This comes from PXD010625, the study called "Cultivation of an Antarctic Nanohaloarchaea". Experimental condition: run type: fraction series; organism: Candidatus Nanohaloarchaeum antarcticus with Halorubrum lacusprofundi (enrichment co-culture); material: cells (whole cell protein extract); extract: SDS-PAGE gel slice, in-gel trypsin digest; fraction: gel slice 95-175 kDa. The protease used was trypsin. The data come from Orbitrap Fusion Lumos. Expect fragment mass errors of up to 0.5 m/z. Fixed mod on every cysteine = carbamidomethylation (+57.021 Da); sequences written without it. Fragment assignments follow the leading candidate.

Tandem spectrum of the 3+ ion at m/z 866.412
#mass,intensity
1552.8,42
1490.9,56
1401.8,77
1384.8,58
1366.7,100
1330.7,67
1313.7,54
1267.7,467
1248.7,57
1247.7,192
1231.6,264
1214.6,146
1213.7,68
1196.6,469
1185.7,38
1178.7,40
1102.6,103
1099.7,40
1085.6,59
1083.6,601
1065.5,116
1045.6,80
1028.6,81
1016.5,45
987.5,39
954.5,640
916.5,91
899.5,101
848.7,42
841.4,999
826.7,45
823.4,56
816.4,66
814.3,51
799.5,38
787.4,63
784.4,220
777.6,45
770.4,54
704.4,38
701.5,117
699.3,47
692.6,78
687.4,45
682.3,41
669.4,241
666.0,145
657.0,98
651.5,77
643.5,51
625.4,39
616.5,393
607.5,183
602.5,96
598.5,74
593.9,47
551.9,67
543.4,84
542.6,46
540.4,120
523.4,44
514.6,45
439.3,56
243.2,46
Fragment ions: y3 (439.3); y4 (540.4); y5 (669.4); y6 (784.4); y7 (841.4); y8 (954.5); y9 (1083.6); y10 (1196.6); y11 (1267.7); y12 (1366.7); y14 (1552.8); b8 (787.4); b9 (916.5); b10 (1045.6); b11 (1102.6); b11²⁺ (551.9); b12 (1231.6); b12²⁺ (616.5); b13 (1330.7); b13²⁺ (666.0); b14 (1401.8); b14²⁺ (701.5); y7-H2O (823.4); y9-H2O (1065.5); y10-H2O (1178.7); b7-NH3 (699.3); b8-NH3 (770.4); b10-NH3 (1028.6); b12-H2O (1213.7); b12-NH3 (1214.6); b12-H2O²⁺ (607.5); b13-NH3 (1313.7); b13-H2O²⁺ (657.0); b14-H2O²⁺ (692.6)
Proposed sequence: QSSLKGDAEEGEVALELGDETYTR [firm, 99%]
Modifications: none | Matched intensity: 79% | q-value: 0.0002 | Measured neutral mass: 2596.214 Da